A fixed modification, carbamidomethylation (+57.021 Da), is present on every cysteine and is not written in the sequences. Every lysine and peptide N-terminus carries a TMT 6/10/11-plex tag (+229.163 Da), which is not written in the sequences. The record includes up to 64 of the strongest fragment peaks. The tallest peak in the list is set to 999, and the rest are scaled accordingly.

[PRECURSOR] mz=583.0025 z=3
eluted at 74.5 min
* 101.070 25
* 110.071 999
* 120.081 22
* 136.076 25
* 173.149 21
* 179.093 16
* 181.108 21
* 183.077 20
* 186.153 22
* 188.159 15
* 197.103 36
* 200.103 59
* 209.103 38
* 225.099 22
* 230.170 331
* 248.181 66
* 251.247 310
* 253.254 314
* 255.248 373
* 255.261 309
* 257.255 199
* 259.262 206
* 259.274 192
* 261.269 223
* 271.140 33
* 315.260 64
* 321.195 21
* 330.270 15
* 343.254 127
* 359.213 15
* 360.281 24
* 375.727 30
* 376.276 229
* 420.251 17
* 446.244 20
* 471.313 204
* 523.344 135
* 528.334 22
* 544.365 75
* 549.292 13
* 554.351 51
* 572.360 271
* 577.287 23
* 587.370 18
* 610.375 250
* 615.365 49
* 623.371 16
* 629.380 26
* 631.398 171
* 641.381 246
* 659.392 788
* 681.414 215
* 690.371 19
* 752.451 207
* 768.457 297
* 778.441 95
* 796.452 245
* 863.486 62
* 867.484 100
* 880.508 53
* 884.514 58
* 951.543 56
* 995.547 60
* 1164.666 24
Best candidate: IQTSHAQAASFK, 0.99
Chemical formula: C72[13C]8H129N19[15N]2O22; Precursor error: +1.5 ppm
Labelled peaks: Q immonium = 101.070; H immonium = 110.071; F immonium = 120.081; internal HA-CO = 181.108; internal SH-CO = 197.103; internal AQ = 200.103; internal HA = 209.103; internal SH = 225.099; whole tag = 230.170; internal AQA = 271.140; a1 = 315.260; b1 = 343.254; y1 = 376.276; b2 = 471.313; y2 = 523.344; a3 = 544.365; b3-H2O = 554.351; b3 = 572.360; y3 = 610.375; a4 = 631.398; b4-H2O = 641.381; b4 = 659.392; y4 = 681.414; y5 = 752.451; a5 = 768.457; b5-H2O = 778.441; b5 = 796.452; y6-NH3 = 863.486; b6 = 867.484; y6 = 880.508; y7 = 951.543; b7 = 995.547

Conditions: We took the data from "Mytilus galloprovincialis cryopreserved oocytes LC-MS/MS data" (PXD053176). The origin of the sample is Mytilus galloprovincialis. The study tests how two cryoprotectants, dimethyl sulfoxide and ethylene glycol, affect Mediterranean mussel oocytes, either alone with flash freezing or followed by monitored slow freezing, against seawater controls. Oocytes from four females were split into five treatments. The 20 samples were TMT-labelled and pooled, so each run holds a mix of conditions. The sample: material: oocytes; multiplexed conditions: seawater control, DMSO 1.5 M, ethylene glycol 1.5 M, each cryoprotectant with flash freezing or monitored slow freezing; fraction: 6. Digest: trypsin. The instrument in this experiment was LTQ Orbitrap Elite.